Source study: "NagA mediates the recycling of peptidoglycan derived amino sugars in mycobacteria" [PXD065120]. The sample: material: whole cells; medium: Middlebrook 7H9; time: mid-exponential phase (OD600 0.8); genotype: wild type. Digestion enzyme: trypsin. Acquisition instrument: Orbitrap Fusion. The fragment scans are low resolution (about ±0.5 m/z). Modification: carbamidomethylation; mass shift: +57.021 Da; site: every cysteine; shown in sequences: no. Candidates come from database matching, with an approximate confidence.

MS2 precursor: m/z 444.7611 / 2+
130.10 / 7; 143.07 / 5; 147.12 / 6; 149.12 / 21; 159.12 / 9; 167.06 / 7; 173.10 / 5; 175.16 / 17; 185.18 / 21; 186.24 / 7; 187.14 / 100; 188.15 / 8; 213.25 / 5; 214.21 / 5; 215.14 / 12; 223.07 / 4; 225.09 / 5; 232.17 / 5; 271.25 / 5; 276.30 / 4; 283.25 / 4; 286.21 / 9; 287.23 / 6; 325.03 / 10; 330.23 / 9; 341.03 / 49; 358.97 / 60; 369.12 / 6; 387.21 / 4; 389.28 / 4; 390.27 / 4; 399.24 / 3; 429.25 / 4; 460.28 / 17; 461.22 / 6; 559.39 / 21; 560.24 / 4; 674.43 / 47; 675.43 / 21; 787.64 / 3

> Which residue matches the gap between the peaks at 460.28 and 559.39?
The interval measures 99.11 and matches valine (V), residue mass 99.07.

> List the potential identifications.
TLDVTAIR - secure

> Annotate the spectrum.
187.14 = a2; 674.43 = y6; 675.43 = y6 13C; 559.39 = y5; 460.28 = y4; 175.16 = y1; 215.14 = b2; 330.23 = b3; 461.22 = y4 13C; 429.25 = b4; 560.24 = y5 13C; 787.64 = y7

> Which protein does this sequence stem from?
Cysteine desulfurase (csd, I7FDC2), residues 6 to 13.